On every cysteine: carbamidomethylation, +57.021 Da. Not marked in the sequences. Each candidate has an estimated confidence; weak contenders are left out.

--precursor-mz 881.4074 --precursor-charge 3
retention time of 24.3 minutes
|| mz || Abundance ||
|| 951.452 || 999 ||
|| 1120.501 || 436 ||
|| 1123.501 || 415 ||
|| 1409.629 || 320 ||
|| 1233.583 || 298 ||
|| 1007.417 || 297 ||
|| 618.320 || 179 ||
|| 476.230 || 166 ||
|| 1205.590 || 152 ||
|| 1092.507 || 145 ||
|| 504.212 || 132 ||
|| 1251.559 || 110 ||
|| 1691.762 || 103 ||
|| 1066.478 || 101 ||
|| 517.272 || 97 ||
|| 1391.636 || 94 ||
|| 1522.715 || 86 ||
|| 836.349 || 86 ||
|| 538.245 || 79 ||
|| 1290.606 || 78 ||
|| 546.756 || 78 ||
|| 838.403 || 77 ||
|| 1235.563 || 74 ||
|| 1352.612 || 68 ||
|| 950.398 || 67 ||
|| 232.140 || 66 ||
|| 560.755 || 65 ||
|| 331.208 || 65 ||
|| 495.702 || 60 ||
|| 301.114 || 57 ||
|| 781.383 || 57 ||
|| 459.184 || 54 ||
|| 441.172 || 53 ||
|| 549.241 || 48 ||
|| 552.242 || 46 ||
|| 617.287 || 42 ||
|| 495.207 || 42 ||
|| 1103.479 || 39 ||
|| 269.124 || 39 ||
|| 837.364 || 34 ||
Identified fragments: 232.140 = y2; 301.114 = int GEN; 331.208 = y3; 476.230 = y9^2+; 495.207 = b10-H2O^2+; 495.702 = b10-NH3^2+; 504.212 = b10^2+; 517.272 = y5; 549.241 = b5; 552.242 = b11-NH3^2+; 560.755 = b11^2+; 618.320 = y6; 781.383 = y7; 836.349 = b8; 838.403 = y8; 950.398 = b9; 951.452 = y9; 1007.417 = b10; 1066.478 = y10; 1092.507 = a11; 1103.479 = b11-NH3; 1120.501 = b11; 1123.501 = y11; 1205.590 = a12; 1233.583 = b12; 1251.559 = y12; 1290.606 = b13; 1352.612 = y13; 1409.629 = y14; 1522.715 = y15; 1691.762 = b17
Proposed sequence: GYRGDTGENGLIGTQGDP[+15.9949]GYTGEVGR
P(correct): 0.75
Lower-ranked matches: none in contention
Precursor neutral mass: 2641.200 Da

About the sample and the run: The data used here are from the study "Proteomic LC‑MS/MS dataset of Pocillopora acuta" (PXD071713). The sample derives from Pocillopora acuta. Experimental condition: material: whole larvae (pool of 10); time: planula larva. The protease here was trypsin. MS/MS on Q Exactive HF, fragmentation by HCD.